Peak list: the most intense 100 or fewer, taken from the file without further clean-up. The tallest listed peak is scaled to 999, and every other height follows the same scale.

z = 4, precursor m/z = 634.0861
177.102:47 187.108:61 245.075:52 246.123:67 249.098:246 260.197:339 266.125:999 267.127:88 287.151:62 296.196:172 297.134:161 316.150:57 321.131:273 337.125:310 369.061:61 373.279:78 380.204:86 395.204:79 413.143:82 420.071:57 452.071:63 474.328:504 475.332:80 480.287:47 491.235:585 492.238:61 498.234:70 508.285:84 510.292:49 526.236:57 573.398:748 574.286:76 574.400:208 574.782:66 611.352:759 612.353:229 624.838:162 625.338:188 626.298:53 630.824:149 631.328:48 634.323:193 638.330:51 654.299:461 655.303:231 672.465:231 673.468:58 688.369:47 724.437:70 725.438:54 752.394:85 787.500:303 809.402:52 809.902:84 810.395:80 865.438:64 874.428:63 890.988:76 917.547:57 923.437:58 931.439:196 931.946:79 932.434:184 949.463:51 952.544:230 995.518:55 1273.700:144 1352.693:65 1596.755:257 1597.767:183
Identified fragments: 266.13 is b2 | 573.40 is y5 | 491.24 is b4 | 474.33 is y4 | 654.30 is b5 | 260.20 is y2 | 787.50 is y7 | 249.10 is b2-NH3 | 672.47 is y6 | 655.30 is b5 M+1 | 574.40 is y5 M+1 | 931.44 is b16²⁺ | 630.82 is b11²⁺ | 1273.70 is y11 | 267.13 is b2 M+1 | 809.90 is b14²⁺ M+1 | 475.33 is y4 M+1 | 931.95 is b16²⁺ M+1 | 395.20 is int. GLSH | 373.28 is y3 | 574.29 is b10²⁺ | 890.99 is y16²⁺ | 246.12 is b4²⁺ | 492.24 is b4 M+1 | 673.47 is y6 M+1 | 245.08 is int. ED | 809.40 is b14²⁺ | 631.33 is b11²⁺ M+1
Matches: {"HQPQYVGLSHILEDEDVVTILK": "99%"}
Mods: none
Precursor mass error: -2.8 ppm
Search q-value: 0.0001
From protein: Ribosome-interacting GTPase 1 (RBG1, P39729)
Residues: 347-368

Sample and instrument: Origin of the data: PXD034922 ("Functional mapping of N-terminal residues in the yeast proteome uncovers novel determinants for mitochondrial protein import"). The sample was prepared from Saccharomyces cerevisiae. Peptides were generated by digestion with trypsin. MS/MS on Q Exactive, fragmentation by HCD.